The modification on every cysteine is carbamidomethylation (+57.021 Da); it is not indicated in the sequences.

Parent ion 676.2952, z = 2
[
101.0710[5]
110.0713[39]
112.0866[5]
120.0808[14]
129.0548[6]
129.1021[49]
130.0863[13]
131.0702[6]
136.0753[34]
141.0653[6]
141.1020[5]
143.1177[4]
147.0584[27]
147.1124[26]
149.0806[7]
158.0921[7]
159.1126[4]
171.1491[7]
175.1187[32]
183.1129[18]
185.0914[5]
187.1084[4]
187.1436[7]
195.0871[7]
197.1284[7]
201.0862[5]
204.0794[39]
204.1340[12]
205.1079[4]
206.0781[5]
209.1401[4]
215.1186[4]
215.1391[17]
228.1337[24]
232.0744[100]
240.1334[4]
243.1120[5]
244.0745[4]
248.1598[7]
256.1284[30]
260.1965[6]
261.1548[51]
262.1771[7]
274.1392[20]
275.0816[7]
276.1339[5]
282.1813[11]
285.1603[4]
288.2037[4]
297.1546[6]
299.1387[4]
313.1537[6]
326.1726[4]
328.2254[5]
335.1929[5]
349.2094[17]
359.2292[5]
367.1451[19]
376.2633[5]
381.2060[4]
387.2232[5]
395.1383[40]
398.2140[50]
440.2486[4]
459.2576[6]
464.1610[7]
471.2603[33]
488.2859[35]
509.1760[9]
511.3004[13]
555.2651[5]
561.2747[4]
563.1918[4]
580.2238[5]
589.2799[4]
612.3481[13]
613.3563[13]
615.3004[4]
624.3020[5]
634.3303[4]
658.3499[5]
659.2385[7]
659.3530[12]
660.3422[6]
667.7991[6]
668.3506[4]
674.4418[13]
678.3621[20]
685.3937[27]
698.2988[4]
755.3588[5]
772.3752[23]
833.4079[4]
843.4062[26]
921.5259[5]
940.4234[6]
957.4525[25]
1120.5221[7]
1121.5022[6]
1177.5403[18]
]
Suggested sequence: (carb)-MGYNACTLHGGK (very high, 99%)
Monoisotopic mass: 1350.5809 Da | Cleavages seen: 11 of 11 | Source protein: Probable ATP-dependent RNA helicase DDX23 (DDX23, Q9BUQ8) | Species: Homo sapiens | Precursor neutral mass: 1350.576 Da | Order taken from the database: none
Ions assigned:
- b2, 232.0744
- y3, 261.1548
- y4, 398.2140
- y1-H2O, 129.1021
- b3, 395.1383
- a2, 204.0794
- imm. H, 110.0713
- imm. Y, 136.0753
- a1, 147.0584
- y8, 843.4062
- y1, 147.1124
- y9, 957.4525
- y7, 772.3752
- a3, 367.1451
- y11, 1177.5403
- internal-TL, 215.1391
- y6, 612.3481
- y5, 511.3004
- y1-NH3, 130.0863
- y2, 204.1340
- b4, 509.1760
- internal-TL-H2O, 197.1284
- internal-HG, 195.0871
- internal-TL-CO, 187.1436
- y10, 1120.5221
- y9-NH3, 940.4234
- b5, 580.2238
- y7-NH3, 755.3588
- y2-NH3, 187.1084
- y11^2, 589.2799
- b5-NH3, 563.1918

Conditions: The sample material stems from Homo sapiens. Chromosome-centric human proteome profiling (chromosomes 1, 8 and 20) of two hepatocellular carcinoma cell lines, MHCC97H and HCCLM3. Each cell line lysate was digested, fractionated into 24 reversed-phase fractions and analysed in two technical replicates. Experimental condition: run type: fraction series; strain: MHCC97H; material: cells; health: hepatocellular carcinoma; method: Q Exactive, data-dependent LC-MS/MS. Dissociation method: HCD.